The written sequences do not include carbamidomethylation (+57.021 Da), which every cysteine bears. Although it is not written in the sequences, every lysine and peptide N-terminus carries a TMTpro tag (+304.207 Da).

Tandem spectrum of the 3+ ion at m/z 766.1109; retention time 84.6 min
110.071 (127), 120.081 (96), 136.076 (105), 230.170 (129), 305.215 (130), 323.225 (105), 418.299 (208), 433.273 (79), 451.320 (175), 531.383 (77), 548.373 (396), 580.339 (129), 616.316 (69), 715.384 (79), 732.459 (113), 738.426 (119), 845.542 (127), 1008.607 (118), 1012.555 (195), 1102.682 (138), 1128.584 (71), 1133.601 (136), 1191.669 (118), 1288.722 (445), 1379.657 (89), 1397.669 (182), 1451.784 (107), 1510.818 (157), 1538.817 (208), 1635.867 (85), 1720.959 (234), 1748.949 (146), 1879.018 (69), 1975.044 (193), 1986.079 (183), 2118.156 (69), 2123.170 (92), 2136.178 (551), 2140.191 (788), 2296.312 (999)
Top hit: LINSLYPPGQEPIPK with a sodium ion in place of a proton (+21.982 Da) (unlocalised)
Reliability: 0.90
Protein match: Transgelin-3 (Tagln3, P37805)
Observed mass: 2295.311 Da
What each peak is: 136.076 immonium Y | 305.215 whole tag | 418.299 b1 | 451.320 y1 | 531.383 b2 | 548.373 y2 | 732.459 b4 | 845.542 b5 | 1008.607 b6 | 1191.669 y8 | 1288.722 y9 | 1451.784 y10 | 1510.818 a11 | 1538.817 b11 | 1635.867 b12 | 1720.959 a13 | 1748.949 b13 | 1879.018 y14 | 2296.312 precursor

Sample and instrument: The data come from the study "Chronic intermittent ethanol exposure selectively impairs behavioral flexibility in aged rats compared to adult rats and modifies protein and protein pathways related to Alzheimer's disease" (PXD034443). Source species: Rattus norvegicus. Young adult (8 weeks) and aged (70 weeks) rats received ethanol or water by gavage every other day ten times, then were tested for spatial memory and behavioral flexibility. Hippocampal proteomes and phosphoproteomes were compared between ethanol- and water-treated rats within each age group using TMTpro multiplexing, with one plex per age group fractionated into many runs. Sample details: material: hippocampus; time: young adult (8 weeks old at start); tmt mix: ethanol gavage and water gavage rats; fraction: 15. The protease used was trypsin. Instrument: Q Exactive HF.